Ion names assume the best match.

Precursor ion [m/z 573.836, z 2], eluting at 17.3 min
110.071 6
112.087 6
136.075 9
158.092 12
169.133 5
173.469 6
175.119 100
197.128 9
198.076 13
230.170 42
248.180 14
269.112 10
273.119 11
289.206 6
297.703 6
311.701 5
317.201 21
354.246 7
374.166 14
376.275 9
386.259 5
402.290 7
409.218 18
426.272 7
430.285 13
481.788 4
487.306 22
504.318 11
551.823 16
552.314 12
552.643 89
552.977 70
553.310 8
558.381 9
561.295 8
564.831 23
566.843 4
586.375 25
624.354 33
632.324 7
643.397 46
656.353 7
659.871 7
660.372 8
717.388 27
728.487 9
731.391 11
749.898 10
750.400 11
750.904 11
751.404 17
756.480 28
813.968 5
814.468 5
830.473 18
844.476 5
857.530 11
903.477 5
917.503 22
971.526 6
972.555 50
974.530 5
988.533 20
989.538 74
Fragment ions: 175.119 (y1 +R), 561.295 (y5), 660.372 (y6 +V), 717.388 (y7 +G), 830.473 (y8 +I), 317.201 (b1 +[TMT6plex]-S), 430.285 (b2 +I), 487.306 (b3 +G), 586.375 (b4 +V), 643.397 (b5 +G), 756.480 (b6 +L), 857.530 (b7 +T), 972.555 (b8 +D), 158.092 (y1-NH3), 273.119 (y2-NH3), 374.166 (y3-NH3), 289.206 (a1), 402.290 (a2), 558.381 (a4), 728.487 (a6), 564.831 (p-H2O(2+)), 112.087 (imm(R-NH3)), 230.170 (whole tag)
First choice: [TMT6plex]-SIGVGLTDR (prob. 99%)
Elemental formula: C46[13C]4H88N13[15N]O16
Share of listed intensity explained: 46%
Protein match: Putative complex I protein (CTHT_0011940, G0S110)
Location: 211-219

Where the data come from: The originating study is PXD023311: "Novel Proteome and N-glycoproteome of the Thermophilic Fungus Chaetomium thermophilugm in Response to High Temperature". The biological source of the sample is Thermochaetoides thermophila. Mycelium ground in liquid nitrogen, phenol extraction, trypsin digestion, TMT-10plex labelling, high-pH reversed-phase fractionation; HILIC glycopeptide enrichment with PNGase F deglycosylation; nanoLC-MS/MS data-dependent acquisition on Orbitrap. Proteins were subjected to digestion with trypsin. MS/MS on Q Exactive Plus, fragmentation by HCD.